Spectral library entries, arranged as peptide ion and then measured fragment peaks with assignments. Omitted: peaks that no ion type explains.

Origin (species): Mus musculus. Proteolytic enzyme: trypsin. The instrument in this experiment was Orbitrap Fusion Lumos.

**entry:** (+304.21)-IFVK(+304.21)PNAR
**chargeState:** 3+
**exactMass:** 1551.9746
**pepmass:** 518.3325
(112.086,12) "imm(R-NH3)"
(120.080,28) "imm(F)"
(158.092,13) "y(1)-NH3"
(175.118,100) "y(1)"
(246.155,15) "y(2)"
(283.139,15) "int(PNA)"
(305.214,99) "intact tag"
(343.173,12) "y(3)-NH3"
(390.302,26) "a(1)"
(418.298,82) "b(1)"
(440.224,31) "y(4)-NH3"
(457.251,61) "y(4)"
(565.365,36) "b(2)"
(664.434,22) "b(3)"
(872.529,10) "y(5)-NH3"
(889.554,16) "y(5)"
(988.622,15) "y(6)"
(1068.745,11) "a(4)"
(1096.735,51) "b(4)"
(1135.689,60) "y(7)"
END
Posterior probability: 99%

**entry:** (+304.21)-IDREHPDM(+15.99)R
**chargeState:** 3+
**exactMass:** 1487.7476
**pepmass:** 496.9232
(110.071,6) "imm(H)"
(112.087,3) "imm(R-NH3)"
(157.108,4) "y(1)-H2O"
(175.118,20) "y(1)"
(258.155,100) "y(2)-CH4SO"
(322.154,22) "y(2)"
(345.216,6) "b(3)^2"
(409.739,4) "b(4)^2"
(478.269,7) "b(5)^2"
(533.326,9) "b(2)"
(575.794,5) "b(7)-NH3^2"
(607.294,7) "y(5)-CH4SO"
(801.437,5) "b(4)-NH3"
(1167.606,55) "b(7)"
END
Posterior probability: 98%

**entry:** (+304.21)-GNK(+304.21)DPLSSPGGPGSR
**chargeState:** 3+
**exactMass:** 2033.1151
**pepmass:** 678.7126
(158.092,2) "y(1)-NH3"
(175.118,7) "y(1)"
(305.214,5) "intact tag"
(362.235,3) "b(1)"
(366.177,1) "int(PGGPG)"
(399.198,4) "y(4)-NH3"
(416.224,3) "y(4)"
(456.220,2) "y(5)-NH3"
(473.246,3) "y(5)"
(476.278,2) "b(2)"
(530.266,2) "y(6)"
(610.294,5) "y(7)-NH3"
(627.321,13) "y(7)"
(714.352,7) "y(8)"
(801.384,10) "y(9)"
(908.580,1) "b(3)"
(914.468,2) "y(10)"
(993.510,5) "y(11)-H2O"
(1011.520,100) "y(11)"
(1023.607,36) "b(4)"
(1109.526,1) "y(12)-NH3"
(1126.547,3) "y(12)"
(1205.748,2) "a(6)"
(1233.743,3) "b(6)"
(1302.768,2) "b(7)-H2O"
(1320.773,2) "b(7)"
(1389.798,2) "b(8)-H2O"
(1407.810,2) "b(8)"
END
Posterior probability: 99%

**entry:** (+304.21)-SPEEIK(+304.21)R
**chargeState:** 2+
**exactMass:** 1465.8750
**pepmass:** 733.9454
(175.118,64) "y(1)"
(305.214,56) "intact tag"
(356.145,11) "int(PEE)"
(364.251,23) "a(1)"
(392.246,92) "b(1)"
(425.276,11) "y(4)^2"
(461.305,6) "a(2)"
(538.324,14) "y(6)^2"
(590.394,18) "y(2)-NH3"
(607.420,15) "y(2)"
(618.342,13) "b(3)"
(703.480,7) "y(3)-NH3"
(719.387,5) "a(4)"
(720.505,45) "y(3)"
(724.941,12) "precursor-H2O^2"
(747.385,30) "b(4)"
(849.546,35) "y(4)"
(860.469,16) "b(5)"
(901.528,7) "int(PEEIK(+304.21))"
(1058.616,25) "y(6)-NH3"
(1075.642,100) "y(6)"
(1292.771,5) "b(6)"
END
Posterior probability: 95%